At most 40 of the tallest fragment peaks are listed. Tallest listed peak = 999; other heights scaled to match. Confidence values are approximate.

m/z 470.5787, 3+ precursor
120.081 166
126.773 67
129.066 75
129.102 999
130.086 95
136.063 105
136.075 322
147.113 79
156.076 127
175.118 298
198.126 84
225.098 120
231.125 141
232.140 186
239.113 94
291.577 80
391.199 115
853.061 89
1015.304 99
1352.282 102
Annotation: 175.118 (y(1)+ +R); 232.140 (y(2)+ +G); 231.125 (y(5)++ +ATG); 391.199 (b(3)+ +KFD); 120.081 (imm. F)
Rank 1: KFDTGVVAMATGGR
Probability: 80%

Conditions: Recorded for this sample: material: conidial surface peptides (trypsin shaving); medium: potato dextrose agar. The sample was digested using trypsin. Data were collected on Q Exactive HF.